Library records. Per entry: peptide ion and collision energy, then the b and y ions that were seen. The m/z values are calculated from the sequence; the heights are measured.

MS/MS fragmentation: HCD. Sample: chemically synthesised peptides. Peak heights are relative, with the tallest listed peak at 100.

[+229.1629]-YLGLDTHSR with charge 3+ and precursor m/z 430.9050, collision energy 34
175.119[17.0%] "y1"
200.109[58.0%] "y3++"
250.632[58.0%] "y4++"
262.151[55.0%] "y2"
308.146[15.0%] "y5++"
364.688[3.0%] "y6++"
393.234[53.0%] "b1"
399.210[46.0%] "y3"
449.741[1.0%] "y8++"
500.258[38.0%] "y4"
506.318[24.0%] "b2"
563.339[100.0%] "b3"
615.284[37.0%] "y5"
676.423[12.0%] "b4"
728.369[3.0%] "y6"
785.390[5.0%] "y7"
791.450[24.0%] "b5"
892.498[3.0%] "b6"
898.474[1.0%] "y8"

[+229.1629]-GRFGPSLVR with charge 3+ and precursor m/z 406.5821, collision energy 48
175.119[100.0%] "y1"
222.150[21.0%] "b2++"
274.187[17.0%] "y2"
287.192[22.0%] "b1"
295.684[2.0%] "b3++"
324.195[19.0%] "b4++"
372.721[9.0%] "b5++"
387.271[13.0%] "y3"
416.237[15.0%] "b6++"
443.293[2.0%] "b2"
466.277[1.0%] "y8++"
474.303[44.0%] "y4"
571.356[14.0%] "y5"
628.378[18.0%] "y6"
744.435[2.0%] "b5"
775.446[7.0%] "y7"
831.467[3.0%] "b6"

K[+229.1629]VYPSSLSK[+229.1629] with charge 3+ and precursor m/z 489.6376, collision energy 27
288.700[2.0%] "y3++"
359.228[2.0%] "b4++"
376.276[23.0%] "y1"
402.744[2.0%] "b5++"
424.258[56.0%] "y6++"
446.260[4.0%] "b6++"
457.334[57.0%] "b2"
463.308[81.0%] "y2"
502.803[4.0%] "b7++"
505.790[12.0%] "y7++"
576.392[20.0%] "y3"
620.397[100.0%] "b3"
663.424[25.0%] "y4"
750.456[18.0%] "y5"
804.482[4.0%] "b5"
847.509[12.0%] "y6"
891.514[3.0%] "b6"

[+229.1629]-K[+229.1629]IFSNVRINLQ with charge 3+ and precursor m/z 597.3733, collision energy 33
147.076[100.0%] "y1"
260.160[24.0%] "y2"
294.218[67.0%] "b1++"
350.760[88.0%] "b2++"
424.294[70.0%] "b3++"
524.831[52.0%] "b5++"
574.366[32.0%] "b6++"
643.389[19.0%] "y5"
742.457[13.0%] "y6"
765.980[37.0%] "b9++"
822.522[22.0%] "b10++"
856.500[11.0%] "y7"
943.532[35.0%] "y8"
1090.600[39.0%] "y9"
1203.684[15.0%] "y10"

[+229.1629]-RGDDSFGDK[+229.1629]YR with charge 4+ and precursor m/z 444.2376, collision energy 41
175.119[57.0%] "y1"
193.639[10.0%] "b1++"
222.150[7.0%] "b2++"
279.664[87.0%] "b3++"
337.177[100.0%] "b4++"
338.182[13.0%] "y2"
348.224[46.0%] "y3++"
380.693[24.0%] "b5++"
386.271[3.0%] "b1"
405.737[5.0%] "y4++"
434.248[37.0%] "y5++"
443.293[3.0%] "b2"
454.227[7.0%] "b6++"
479.589[5.0%] "b9+++"
482.738[13.0%] "b7++"
507.782[15.0%] "y6++"
540.251[46.0%] "b8++"
551.298[21.0%] "y7++"
558.320[7.0%] "b3"
608.812[6.0%] "y8++"
673.347[12.0%] "b4"
694.836[4.0%] "y10++"
760.379[5.0%] "b5"
1079.495[6.0%] "b8"

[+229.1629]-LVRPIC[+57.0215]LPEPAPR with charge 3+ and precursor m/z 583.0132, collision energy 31
175.119[10.0%] "y1"
272.172[5.0%] "y2"
299.716[6.0%] "b3++"
333.682[4.0%] "y6++"
343.254[4.0%] "b1"
404.784[2.0%] "b5++"
440.262[77.0%] "y4"
442.323[2.0%] "b2"
484.799[6.0%] "b6++"
541.341[9.0%] "b7++"
589.868[4.0%] "b8++"
598.424[2.0%] "b3"
654.389[100.0%] "b9++"
666.357[23.0%] "y6"
702.915[8.0%] "b10++"
738.434[25.0%] "b11++"
779.441[4.0%] "y7"
786.960[3.0%] "b12++"
939.472[4.0%] "y8"
1081.675[2.0%] "b7"
1149.609[6.0%] "y10"
1307.771[1.0%] "b9"

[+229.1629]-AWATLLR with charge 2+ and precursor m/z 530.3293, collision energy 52
175.119[100.0%] "y1"
288.203[9.0%] "y2"
301.207[80.0%] "b1"
401.287[5.0%] "y3"
487.287[57.0%] "b2"
502.335[4.0%] "y4"
558.324[53.0%] "b3"
573.372[4.0%] "y5"
659.371[18.0%] "b4"
759.451[2.0%] "y6"

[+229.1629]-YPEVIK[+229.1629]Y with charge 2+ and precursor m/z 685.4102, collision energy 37
393.234[60.0%] "b1"
490.286[2.0%] "b2"
539.339[39.0%] "y2"
594.873[9.0%] "b6++"
619.329[24.0%] "b3"
652.423[27.0%] "y3"
718.397[20.0%] "b4"
751.492[20.0%] "y4"
831.481[13.0%] "b5"
880.534[8.0%] "y5"
977.587[100.0%] "y6"

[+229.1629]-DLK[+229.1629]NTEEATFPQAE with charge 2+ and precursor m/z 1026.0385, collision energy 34
148.060[13.0%] "y1"
219.098[5.0%] "y2"
345.197[29.0%] "b1"
347.156[14.0%] "y3"
444.209[100.0%] "y4"
458.281[8.0%] "b2"
591.277[10.0%] "y5"
644.861[88.0%] "b7++"
680.380[80.0%] "b8++"
730.904[80.0%] "b9++"
804.438[23.0%] "b10++"
815.539[13.0%] "b3"
852.964[2.0%] "b11++"
916.993[5.0%] "b12++"
929.582[10.0%] "b4"
952.512[1.0%] "b13++"
1030.630[5.0%] "b5"
1159.672[11.0%] "b6"
1288.715[19.0%] "b7"
1359.752[15.0%] "b8"
1460.800[13.0%] "b9"
1607.868[5.0%] "b10"

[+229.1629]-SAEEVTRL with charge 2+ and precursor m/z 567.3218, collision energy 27
132.102[3.0%] "y1"
288.203[4.0%] "y2"
317.202[17.0%] "b1"
388.239[9.0%] "b2"
389.251[4.0%] "y3"
488.319[43.0%] "y4"
501.775[100.0%] "b7++"
517.282[38.0%] "b3"
617.362[24.0%] "y5"
646.325[62.0%] "b4"
745.393[28.0%] "b5"
746.404[13.0%] "y6"
817.441[7.0%] "y7"
846.441[14.0%] "b6"

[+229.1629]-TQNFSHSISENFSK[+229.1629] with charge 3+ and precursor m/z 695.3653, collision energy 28
331.218[2.0%] "b1"
376.276[28.0%] "y1"
463.308[53.0%] "y2"
472.743[40.0%] "b6++"
516.259[100.0%] "b7++"
572.801[22.0%] "b8++"
573.319[24.0%] "b3"
610.376[31.0%] "y3"
616.317[24.0%] "b9++"
639.338[9.0%] "y9++"
680.838[27.0%] "b10++"
682.854[4.0%] "y10++"
720.388[13.0%] "b4"
724.419[34.0%] "y4"
737.860[27.0%] "b11++"
807.420[31.0%] "b5"
811.394[12.0%] "b12++"
853.462[18.0%] "y5"
854.910[2.0%] "b13++"
940.494[48.0%] "y6"
944.479[7.0%] "b6"
1031.511[2.0%] "b7"
1053.578[11.0%] "y7"
1140.610[9.0%] "y8"

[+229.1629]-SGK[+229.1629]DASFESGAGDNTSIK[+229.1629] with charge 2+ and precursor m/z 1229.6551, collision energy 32
317.202[5.0%] "b1"
376.276[75.0%] "y1"
489.360[20.0%] "y2"
576.392[25.0%] "y3"
677.440[15.0%] "y4"
731.482[10.0%] "b3"
791.482[80.0%] "y5"
834.417[10.0%] "b13++"
846.509[100.0%] "b4"
906.509[5.0%] "y6"
917.546[15.0%] "b5"
963.531[20.0%] "y7"
985.479[10.0%] "b16++"
1004.578[10.0%] "b6"
1034.568[5.0%] "y8"
1042.021[10.0%] "b17++"
1071.558[10.0%] "y17++"
1091.589[15.0%] "y9"
1178.621[30.0%] "y10"
1280.689[30.0%] "b8"
1307.664[10.0%] "y11"
1367.721[10.0%] "b9"
1424.742[5.0%] "b10"
1454.732[5.0%] "y12"
1495.779[10.0%] "b11"
1541.765[10.0%] "y13"
1612.802[30.0%] "y14"
1667.828[30.0%] "b13"

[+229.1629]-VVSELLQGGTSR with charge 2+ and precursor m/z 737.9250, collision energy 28
175.119[19.0%] "y1"
262.151[6.0%] "y2"
329.239[100.0%] "b1"
363.199[2.0%] "y3"
420.220[3.0%] "y4"
428.307[47.0%] "b2"
477.242[15.0%] "y5"
515.339[10.0%] "b3"
605.300[10.0%] "y6"
644.382[26.0%] "b4"
718.384[9.0%] "y7"
757.466[21.0%] "b5"
831.468[12.0%] "y8"
870.550[14.0%] "b6"
960.511[4.0%] "y9"
998.608[9.0%] "b7"
1047.543[18.0%] "y10"
1055.630[3.0%] "b8"
1112.651[2.0%] "b9"
1146.611[27.0%] "y11"
1213.699[2.0%] "b10"
1300.731[2.0%] "b11"

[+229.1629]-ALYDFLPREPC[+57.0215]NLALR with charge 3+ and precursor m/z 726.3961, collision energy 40
175.119[49.0%] "y1"
288.203[4.0%] "y2"
301.207[28.0%] "b1"
359.240[5.0%] "y3"
414.291[25.0%] "b2"
422.229[1.0%] "y7++"
472.324[4.0%] "y4"
577.355[11.0%] "b3"
586.367[4.0%] "y5"
603.348[4.0%] "b8++"
613.327[9.0%] "y10++"
667.869[4.0%] "b9++"
669.869[3.0%] "y11++"
692.382[100.0%] "b4"
743.403[35.0%] "y12++"
746.398[4.0%] "y6"
796.411[6.0%] "b11++"
800.917[1.0%] "y13++"
839.450[41.0%] "b5"
843.451[41.0%] "y7"
853.432[18.0%] "b12++"
882.448[3.0%] "y14++"
909.974[5.0%] "b13++"
938.991[3.0%] "y15++"
945.493[4.0%] "b14++"
952.534[13.0%] "b6"
972.493[12.0%] "y8"
1002.035[4.0%] "b15++"
1128.594[1.0%] "y9"
1225.647[1.0%] "y10"